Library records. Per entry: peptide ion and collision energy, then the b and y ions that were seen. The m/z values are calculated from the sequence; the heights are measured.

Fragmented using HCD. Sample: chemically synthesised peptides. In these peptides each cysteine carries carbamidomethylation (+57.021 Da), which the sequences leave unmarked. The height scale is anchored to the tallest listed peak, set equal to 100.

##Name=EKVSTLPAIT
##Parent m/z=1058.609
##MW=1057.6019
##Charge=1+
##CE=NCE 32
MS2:
peak 233.150 I=12 "y2"
peak 258.145 I=31 "b2"
peak 357.213 I=36 "b3"
peak 401.239 I=89 "y4"
peak 444.245 I=18 "b4"
peak 514.324 I=21 "y5"
peak 545.293 I=17 "b5"
peak 658.377 I=100 "b6"
peak 826.467 I=21 "b8"
peak 939.551 I=41 "b9"
$$$$

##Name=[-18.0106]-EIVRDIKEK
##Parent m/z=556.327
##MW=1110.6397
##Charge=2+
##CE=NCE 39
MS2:
peak 147.113 I=50 "y1"
peak 225.123 I=2 "b2"
peak 240.650 I=1 "b4^2+"
peak 276.155 I=30 "y2"
peak 324.192 I=6 "b3"
peak 404.250 I=9 "y3"
peak 480.293 I=13 "b4"
peak 483.274 I=30 "b8^2+"
peak 517.334 I=8 "y4"
peak 595.320 I=100 "b5"
peak 632.361 I=2 "y5"
peak 708.404 I=27 "b6"
peak 788.462 I=1 "y6"
peak 836.499 I=53 "b7"
peak 965.541 I=17 "b8"
$$$$

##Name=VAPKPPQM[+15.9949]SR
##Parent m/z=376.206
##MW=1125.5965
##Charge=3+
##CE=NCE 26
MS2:
peak 171.113 I=19 "b2"
peak 317.652 I=5 "y5^2+"
peak 366.179 I=100 "y6^2+"
peak 409.186 I=2 "y3"
peak 430.226 I=11 "y7^2+"
peak 478.753 I=16 "y8^2+"
peak 514.271 I=8 "y9^2+"
peak 537.245 I=1 "y4"
peak 634.298 I=11 "y5"
peak 731.350 I=64 "y6"
peak 859.445 I=2 "y7"
$$$$